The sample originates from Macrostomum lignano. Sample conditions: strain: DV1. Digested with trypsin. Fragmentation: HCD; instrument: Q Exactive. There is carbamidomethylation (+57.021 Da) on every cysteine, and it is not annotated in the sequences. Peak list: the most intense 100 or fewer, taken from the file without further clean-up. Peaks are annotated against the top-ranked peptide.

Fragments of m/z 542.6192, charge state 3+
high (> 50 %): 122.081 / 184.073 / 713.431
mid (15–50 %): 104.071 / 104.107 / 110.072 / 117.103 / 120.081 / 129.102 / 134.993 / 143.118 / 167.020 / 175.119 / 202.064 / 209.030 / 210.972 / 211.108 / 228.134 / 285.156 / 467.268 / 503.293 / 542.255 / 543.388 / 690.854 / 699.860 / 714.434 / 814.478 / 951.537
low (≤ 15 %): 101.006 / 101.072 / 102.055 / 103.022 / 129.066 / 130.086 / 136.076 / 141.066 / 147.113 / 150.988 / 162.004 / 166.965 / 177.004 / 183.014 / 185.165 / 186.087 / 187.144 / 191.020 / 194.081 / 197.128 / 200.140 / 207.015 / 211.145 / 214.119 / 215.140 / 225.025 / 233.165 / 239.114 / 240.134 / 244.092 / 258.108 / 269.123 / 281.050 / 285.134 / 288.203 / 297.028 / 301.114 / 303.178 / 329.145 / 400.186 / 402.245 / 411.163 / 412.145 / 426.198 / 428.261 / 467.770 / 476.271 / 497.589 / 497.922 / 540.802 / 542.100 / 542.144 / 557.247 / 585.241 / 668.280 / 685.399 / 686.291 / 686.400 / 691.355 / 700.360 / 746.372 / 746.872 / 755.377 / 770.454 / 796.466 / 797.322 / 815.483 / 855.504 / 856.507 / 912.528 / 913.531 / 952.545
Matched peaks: y1 +R (175.119) | y2 +Q (303.178) | y3 +V (402.245) | y4 +T (503.293) | y6 +PL (713.431) | y7 +T (814.478) | y8 +H (951.537) | y8^2 (476.271) | y13^2 (699.860) | b2 +VQ (228.134) | b3 +G (285.156) | y7-H2O (796.466) | y8-H2O^2 (467.268) | y9-H2O^2 (540.802) | y13-H2O^2 (690.854) | y14-NH3^2 (755.377) | b2-NH3 (211.108) | a2 (200.140) | internal GGA (186.087) | internal GAD (244.092) | internal GGAD (301.114) | immonium Q (101.072) | immonium H (110.072) | immonium F (120.081) | y8-H2O^2 isotope (467.770) | y13-H2O^2 isotope (691.355) | y13^2 isotope (700.360) | y6 isotope (714.434) | y7 isotope (815.483) | y8 isotope (952.545)
Suggested sequence: VQGGADFHTPLTVQR
Assignment confidence: 0.99
Formula: C71H112N22O22 | Monoisotopic mass: 1624.8322 Da | Mass error: +2.2 ppm | Backbone bonds with an ion: 9 of 14 | Residues whose order the peaks leave open: V1-Q2, G4-F7, P10-L11